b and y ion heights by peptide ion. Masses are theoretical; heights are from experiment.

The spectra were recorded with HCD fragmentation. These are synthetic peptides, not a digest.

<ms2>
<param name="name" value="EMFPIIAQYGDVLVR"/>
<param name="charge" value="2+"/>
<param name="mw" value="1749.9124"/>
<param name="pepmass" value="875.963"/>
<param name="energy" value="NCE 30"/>
<peaks>
  <p MZ="175.119" intensity="11" ion="y1"/>
  <p MZ="261.090" intensity="46" ion="b2"/>
  <p MZ="274.187" intensity="3" ion="y2"/>
  <p MZ="387.271" intensity="7" ion="y3"/>
  <p MZ="408.159" intensity="7" ion="b3"/>
  <p MZ="486.340" intensity="16" ion="y4"/>
  <p MZ="505.212" intensity="6" ion="b4"/>
  <p MZ="618.296" intensity="6" ion="b5"/>
  <p MZ="658.388" intensity="25" ion="y6"/>
  <p MZ="672.388" intensity="44" ion="y12++"/>
  <p MZ="731.380" intensity="4" ion="b6"/>
  <p MZ="745.922" intensity="16" ion="y13++"/>
  <p MZ="802.417" intensity="2" ion="b7"/>
  <p MZ="821.452" intensity="38" ion="y7"/>
  <p MZ="949.510" intensity="40" ion="y8"/>
  <p MZ="1020.547" intensity="100" ion="y9"/>
  <p MZ="1133.631" intensity="57" ion="y10"/>
  <p MZ="1246.715" intensity="11" ion="y11"/>
  <p MZ="1343.768" intensity="54" ion="y12"/>
  <p MZ="1490.837" intensity="3" ion="y13"/>
</peaks>
</ms2>

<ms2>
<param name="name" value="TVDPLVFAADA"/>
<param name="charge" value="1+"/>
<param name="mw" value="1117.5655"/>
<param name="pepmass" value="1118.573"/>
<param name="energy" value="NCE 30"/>
<peaks>
  <p MZ="201.123" intensity="28" ion="b2"/>
  <p MZ="316.150" intensity="49" ion="b3"/>
  <p MZ="413.203" intensity="55" ion="b4"/>
  <p MZ="494.225" intensity="25" ion="y5"/>
  <p MZ="526.287" intensity="88" ion="b5"/>
  <p MZ="625.356" intensity="100" ion="b6"/>
  <p MZ="772.424" intensity="36" ion="b7"/>
  <p MZ="803.430" intensity="38" ion="y8"/>
  <p MZ="843.461" intensity="40" ion="b8"/>
</peaks>
</ms2>

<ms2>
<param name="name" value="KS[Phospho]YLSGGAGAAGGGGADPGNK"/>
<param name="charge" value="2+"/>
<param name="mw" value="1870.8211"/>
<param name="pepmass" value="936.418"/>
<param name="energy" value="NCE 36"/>
<peaks>
  <p MZ="147.113" intensity="2" ion="y1"/>
  <p MZ="261.156" intensity="10" ion="y2"/>
  <p MZ="296.101" intensity="1" ion="b2"/>
  <p MZ="318.177" intensity="10" ion="y3"/>
  <p MZ="415.230" intensity="100" ion="y4"/>
  <p MZ="530.257" intensity="4" ion="y5"/>
  <p MZ="658.315" intensity="2" ion="y7"/>
  <p MZ="715.337" intensity="3" ion="y8"/>
  <p MZ="772.358" intensity="3" ion="y9"/>
  <p MZ="829.380" intensity="7" ion="y10"/>
  <p MZ="900.417" intensity="7" ion="y11"/>
  <p MZ="971.454" intensity="1" ion="y12"/>
  <p MZ="1028.476" intensity="5" ion="y13"/>
  <p MZ="1099.513" intensity="3" ion="y14"/>
  <p MZ="1156.534" intensity="2" ion="y15"/>
  <p MZ="1213.556" intensity="5" ion="y16"/>
  <p MZ="1300.588" intensity="5" ion="y17"/>
</peaks>
</ms2>